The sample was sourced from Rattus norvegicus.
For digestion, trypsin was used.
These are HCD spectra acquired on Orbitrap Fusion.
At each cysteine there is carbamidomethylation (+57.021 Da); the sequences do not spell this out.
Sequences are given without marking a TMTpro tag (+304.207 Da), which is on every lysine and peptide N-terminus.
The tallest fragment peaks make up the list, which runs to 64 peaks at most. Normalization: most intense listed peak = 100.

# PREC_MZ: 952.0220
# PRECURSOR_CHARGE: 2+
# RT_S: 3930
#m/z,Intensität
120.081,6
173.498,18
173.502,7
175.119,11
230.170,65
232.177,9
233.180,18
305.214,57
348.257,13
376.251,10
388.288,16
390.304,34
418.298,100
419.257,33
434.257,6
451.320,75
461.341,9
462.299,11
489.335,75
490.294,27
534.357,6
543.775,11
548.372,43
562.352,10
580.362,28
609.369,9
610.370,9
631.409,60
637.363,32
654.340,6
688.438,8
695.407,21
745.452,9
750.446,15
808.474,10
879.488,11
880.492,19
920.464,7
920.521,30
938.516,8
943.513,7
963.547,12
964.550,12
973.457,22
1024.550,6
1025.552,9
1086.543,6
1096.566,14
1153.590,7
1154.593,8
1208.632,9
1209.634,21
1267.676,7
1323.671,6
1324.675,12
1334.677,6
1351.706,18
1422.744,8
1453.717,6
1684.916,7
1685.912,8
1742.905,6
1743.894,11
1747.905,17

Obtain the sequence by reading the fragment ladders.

The 2+ precursor at m/z 952.0220 corresponds to a neutral mass of 1902.029 Da.

y series, read from the C-terminus, starting from water plus a proton (19.018):
y1 451.320: +432.302 = K(+304.21)
y2 580.362: +129.042 = E
y4 808.474: +228.112 = maybe D + L/I, or E + V, or M + P; order not shown
y6 1024.550: +216.076 = maybe D + T, or E + S; order not shown
y7 1153.590: +129.040 = E
How far from the last y ion to MH+? 749.45 = an unresolved gap

b series | from N-terminus | start H+ (1.007):
b1 419.257: +418.250 = N with the terminal +304.21
b2 490.294: +71.037 = A
b3 637.363: +147.069 = F
b4 750.446: +113.083 = L/I
b5 879.488: +129.042 = E
b 1323.671: +444.183 = an unresolved gap
From: last b ion; to: whole peptide (MH+ - H2O); difference: 561.36 = maybe E + K(+304.21); order not shown

The steps fix NAFLE<gap 216.076><gap 228.112>EK, where a mass stands for residues that they leave open. Read L as L or I.

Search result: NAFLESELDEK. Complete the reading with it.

216.076: SE, 216.075 by calculation
228.112: LD, 228.111 by calculation
Peptide mass: 1902.023 Da (calculated).

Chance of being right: 0.99
Explained peaks: 120.08 is imm(F), 305.21 is intact tag, 419.26 is b1, 451.32 is y1, 462.30 is a2, 490.29 is b2, 562.35 is y2-H2O, 580.36 is y2, 609.37 is a3, 637.36 is b3, 750.45 is b4, 808.47 is y4, 879.49 is b5, 943.51 is precursor-NH3(2+), 1024.55 is y6, 1153.59 is y7, 1154.59 is y7+i, 1323.67 is b9